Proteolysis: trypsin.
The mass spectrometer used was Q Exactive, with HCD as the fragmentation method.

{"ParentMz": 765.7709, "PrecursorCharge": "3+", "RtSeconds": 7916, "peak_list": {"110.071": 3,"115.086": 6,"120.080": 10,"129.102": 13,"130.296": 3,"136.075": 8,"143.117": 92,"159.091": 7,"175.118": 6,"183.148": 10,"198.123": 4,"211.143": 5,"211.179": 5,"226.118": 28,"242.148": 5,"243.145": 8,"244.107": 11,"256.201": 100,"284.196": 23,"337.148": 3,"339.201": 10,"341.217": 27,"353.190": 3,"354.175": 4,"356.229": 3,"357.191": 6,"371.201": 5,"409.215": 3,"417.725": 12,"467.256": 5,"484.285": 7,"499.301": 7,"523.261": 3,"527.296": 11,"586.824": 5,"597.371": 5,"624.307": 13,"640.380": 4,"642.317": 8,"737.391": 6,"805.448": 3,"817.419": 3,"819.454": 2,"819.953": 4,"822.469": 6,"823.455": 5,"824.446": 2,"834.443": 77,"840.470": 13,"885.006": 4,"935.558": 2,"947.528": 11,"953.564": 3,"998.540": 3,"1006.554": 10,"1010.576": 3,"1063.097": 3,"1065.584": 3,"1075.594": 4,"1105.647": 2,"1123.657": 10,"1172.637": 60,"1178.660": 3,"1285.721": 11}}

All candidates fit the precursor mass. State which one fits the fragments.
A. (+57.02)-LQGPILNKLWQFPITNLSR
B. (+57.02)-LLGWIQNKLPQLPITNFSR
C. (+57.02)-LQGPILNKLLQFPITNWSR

B ((+57.02)-LLGWIQNKLPQLPITNFSR). Counting the matched b and y ions gives 4 for A, 21 for B and 2 for C.

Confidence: good, 85%
Fragment annotation: {"F immonium": 120.080, "a1": 143.117, "W immonium": 159.091, "y1": 175.118, "int(LP-CO)": 183.148, "int(PQ-CO)": 198.123, "int(LP)": 211.143, "int(PQ)": 226.118, "int(IQ)": 242.148, "int(NK)": 243.145, "int(GW)": 244.107, "a2": 256.201, "b2": 284.196, "int(LPQ)": 339.201, "b3": 341.217, "int(NKL)": 356.229, "int(LGW)": 357.191, "int(QNK)": 371.201, "y3": 409.215, "y7^2": 417.725, "int(IQNK)": 484.285, "a4": 499.301, "y4": 523.261, "b4": 527.296, "y10^2": 586.824, "y5": 624.307, "b5": 640.380, "y6": 737.391, "y7-NH3": 817.419, "y14-H2O^2": 819.454, "y14-NH3^2": 819.953, "y7": 834.443, "y15^2": 885.006, "y8": 947.528, "y17^2": 1006.554, "b8": 1010.576, "y18^2": 1063.097, "y9": 1075.594, "b9-H2O": 1105.647, "b9": 1123.657, "y10": 1172.637, "y11": 1285.721}